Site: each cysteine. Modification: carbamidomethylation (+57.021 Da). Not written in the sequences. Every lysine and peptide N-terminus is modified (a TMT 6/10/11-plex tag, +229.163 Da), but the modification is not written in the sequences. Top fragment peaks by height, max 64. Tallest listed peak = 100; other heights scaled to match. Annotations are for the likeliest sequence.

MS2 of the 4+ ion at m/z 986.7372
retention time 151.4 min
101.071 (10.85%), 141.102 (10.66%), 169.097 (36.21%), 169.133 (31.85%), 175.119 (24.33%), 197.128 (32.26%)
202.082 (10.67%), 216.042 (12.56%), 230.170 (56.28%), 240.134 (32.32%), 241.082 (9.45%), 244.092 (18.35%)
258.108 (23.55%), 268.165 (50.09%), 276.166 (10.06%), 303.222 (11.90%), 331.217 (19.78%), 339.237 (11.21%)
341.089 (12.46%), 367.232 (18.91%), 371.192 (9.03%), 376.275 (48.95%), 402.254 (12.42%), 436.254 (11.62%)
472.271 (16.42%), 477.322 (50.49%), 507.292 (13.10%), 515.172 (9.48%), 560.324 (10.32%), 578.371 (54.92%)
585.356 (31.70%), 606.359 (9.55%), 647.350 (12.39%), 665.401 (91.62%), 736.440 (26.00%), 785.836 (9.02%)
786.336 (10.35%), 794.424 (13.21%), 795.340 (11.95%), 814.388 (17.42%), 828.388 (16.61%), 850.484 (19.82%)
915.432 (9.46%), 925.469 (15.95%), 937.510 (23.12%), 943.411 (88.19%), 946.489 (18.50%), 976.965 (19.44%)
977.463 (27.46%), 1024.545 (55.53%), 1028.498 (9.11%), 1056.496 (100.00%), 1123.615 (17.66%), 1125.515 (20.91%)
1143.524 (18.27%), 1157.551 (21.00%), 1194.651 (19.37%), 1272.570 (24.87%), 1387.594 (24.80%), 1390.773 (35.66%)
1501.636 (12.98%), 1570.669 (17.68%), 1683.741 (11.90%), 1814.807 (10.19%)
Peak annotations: 101.071 is immonium Q; 141.102 is internal PA-CO; 169.097 is internal PA; 169.133 is internal PV-CO; 197.128 is internal PV; 202.082 is internal NS; 216.042 is immonium Y(ph); 230.170 is whole tag; 240.134 is internal PAA; 244.092 is internal DQ; 258.108 is internal QE; 268.165 is internal APV; 367.232 is internal PVAV; 371.192 is internal LQE; 376.275 is y(1); 436.254 is internal PAAPV; 472.271 is b(3); 477.322 is y(2); 507.292 is internal PAAPVA; 578.371 is y(3); 585.356 is b(4); 665.401 is y(4); 736.440 is y(5); 828.388 is b(5); 850.484 is y(6); 937.510 is y(7); 943.411 is b(6); 1024.545 is y(8); 1028.498 is a(7); 1056.496 is b(7); 1123.615 is y(9); 1125.515 is b(8)-H2O; 1143.524 is b(8); 1194.651 is y(10); 1272.570 is b(9); 1387.594 is b(10); 1390.773 is y(12); 1501.636 is b(11); 1570.669 is b(12)-H2O; 1683.741 is b(13)-H2O
Best match: AGNLY(+79.97)DISEDNSLQELDQPAAPVAVSSNASTTK
Confidence: very strong
Lower-ranked matches: none in contention
Mods: phosphorylation on Y5 | Calculated mass: 3942.9141 Da | Bond coverage: 20 of 32

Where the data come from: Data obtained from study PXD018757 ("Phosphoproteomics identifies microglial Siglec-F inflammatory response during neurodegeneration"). The sample was taken from Mus musculus. Protein cleavage by trypsin. Fragmentation mode: HCD.